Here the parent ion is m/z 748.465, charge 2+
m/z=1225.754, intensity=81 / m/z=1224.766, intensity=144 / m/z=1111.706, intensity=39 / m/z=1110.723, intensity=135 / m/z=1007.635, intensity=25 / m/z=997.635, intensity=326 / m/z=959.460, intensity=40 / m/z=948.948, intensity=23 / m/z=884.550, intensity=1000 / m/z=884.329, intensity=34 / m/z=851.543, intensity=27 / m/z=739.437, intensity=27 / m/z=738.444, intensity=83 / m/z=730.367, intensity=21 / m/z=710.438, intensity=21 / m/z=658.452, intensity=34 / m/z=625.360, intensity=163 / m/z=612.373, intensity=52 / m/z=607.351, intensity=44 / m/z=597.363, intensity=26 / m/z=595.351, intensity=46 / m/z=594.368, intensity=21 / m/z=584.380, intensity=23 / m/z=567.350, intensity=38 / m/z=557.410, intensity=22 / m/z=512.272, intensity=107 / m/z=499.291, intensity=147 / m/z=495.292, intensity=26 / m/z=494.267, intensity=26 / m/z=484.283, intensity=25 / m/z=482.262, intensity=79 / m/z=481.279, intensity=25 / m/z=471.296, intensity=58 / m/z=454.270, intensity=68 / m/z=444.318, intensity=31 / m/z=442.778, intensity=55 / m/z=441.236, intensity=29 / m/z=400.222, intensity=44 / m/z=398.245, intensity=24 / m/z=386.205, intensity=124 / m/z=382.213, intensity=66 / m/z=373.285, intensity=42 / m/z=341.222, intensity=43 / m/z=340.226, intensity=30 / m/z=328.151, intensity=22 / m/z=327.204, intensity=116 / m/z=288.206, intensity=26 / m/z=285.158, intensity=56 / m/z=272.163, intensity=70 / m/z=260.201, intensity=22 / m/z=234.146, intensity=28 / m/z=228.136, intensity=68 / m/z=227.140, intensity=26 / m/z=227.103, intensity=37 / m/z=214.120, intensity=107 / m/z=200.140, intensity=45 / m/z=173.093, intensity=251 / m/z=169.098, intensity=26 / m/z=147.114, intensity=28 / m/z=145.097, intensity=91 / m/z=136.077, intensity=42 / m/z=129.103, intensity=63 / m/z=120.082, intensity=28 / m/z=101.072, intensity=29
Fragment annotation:
mz,ion
147.114,y_1
260.201,y_2
373.285,y_3
444.318,y_4
557.410,y_5
658.452,y_6
884.550,y_8
442.778,y_8++
997.635,y_9
1110.723,y_10
1224.766,y_11
173.093,b_2
272.163,b_3
386.205,b_4
499.291,b_5
612.373,b_6
129.103,y_1-H2O
481.279,b_5-H2O
482.262,b_5-NH3
594.368,b_6-H2O
595.351,b_6-NH3
145.097,a_2
471.296,a_5
584.380,a_6
200.140,int. NL-CO
214.120,int. VN
227.103,int. PE
228.136,int. NL
285.158,int. AVN
327.204,int. VNL
328.151,int. PET
341.222,int. NLL
398.245,int. AVNL
441.236,int. LPET
512.272,int. PETLA
625.360,int. PETLAI
Best hit: TAVNLLPETLAILK - very strong
Modifications: none
Molecular formula: C69H122N16O20
Backbone bonds with an ion: 11 of 13
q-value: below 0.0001
Source protein: 4-hydroxy-tetrahydrodipicolinate synthase (dapA, A0A4P6HPH8)
Position in protein: 139-152

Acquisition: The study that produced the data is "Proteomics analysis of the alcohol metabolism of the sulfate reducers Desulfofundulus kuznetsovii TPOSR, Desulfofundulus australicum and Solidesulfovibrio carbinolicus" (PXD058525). The peptides come from proteins digested with trypsin. The spectra come from Orbitrap Exploris 480, and fragmentation was by HCD.